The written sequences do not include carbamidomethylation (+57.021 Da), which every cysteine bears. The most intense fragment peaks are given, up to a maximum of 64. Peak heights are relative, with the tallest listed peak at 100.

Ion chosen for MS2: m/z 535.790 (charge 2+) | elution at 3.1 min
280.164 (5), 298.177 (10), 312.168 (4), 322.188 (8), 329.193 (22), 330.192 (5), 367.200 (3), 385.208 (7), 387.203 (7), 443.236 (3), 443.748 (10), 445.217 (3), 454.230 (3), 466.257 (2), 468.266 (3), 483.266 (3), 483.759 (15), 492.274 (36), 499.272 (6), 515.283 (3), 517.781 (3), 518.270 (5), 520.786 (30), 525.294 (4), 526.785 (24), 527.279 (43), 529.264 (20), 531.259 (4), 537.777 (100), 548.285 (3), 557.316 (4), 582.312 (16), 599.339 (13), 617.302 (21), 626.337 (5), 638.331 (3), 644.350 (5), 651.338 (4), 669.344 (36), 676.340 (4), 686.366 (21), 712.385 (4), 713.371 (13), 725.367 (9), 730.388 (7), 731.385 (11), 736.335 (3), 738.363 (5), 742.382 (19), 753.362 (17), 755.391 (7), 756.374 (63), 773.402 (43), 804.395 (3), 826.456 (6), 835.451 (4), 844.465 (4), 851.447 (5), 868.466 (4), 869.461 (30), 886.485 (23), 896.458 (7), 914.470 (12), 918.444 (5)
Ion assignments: 329.193 y3, 599.339 y6, 686.366 y7, 773.402 y8, 387.203 y8++, 886.485 y9, 443.748 y9++, 492.274 y10++, 298.177 b3, 385.208 b4, 529.264 b6, 742.382 b8, 896.458 b10, 312.168 y3-NH3, 468.266 y4-NH3, 525.294 y5-NH3, 582.312 y6-NH3, 669.344 y7-NH3, 755.391 y8-H2O, 756.374 y8-NH3, 868.466 y9-H2O, 869.461 y9-NH3, 483.266 y10-H2O++, 483.759 y10-NH3++, 280.164 b3-H2O, 367.200 b4-H2O, 454.230 b5-H2O, 725.367 b8-NH3, 526.785 parent-H2O++, 527.279 parent-NH3++
Best candidate: SPLSSGGRPGR
Estimated confidence: 99%
Mods: none; Share of listed intensity explained: 62%; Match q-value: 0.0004; Precursor neutral mass: 1069.565 Da; Order taken from the database: G7-R8, P9-G10

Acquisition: The sample under study is from Adineta vaga. Conditions of this sample: material: whole animal soluble protein extract. Protease: trypsin. Data were collected on timsTOF Pro.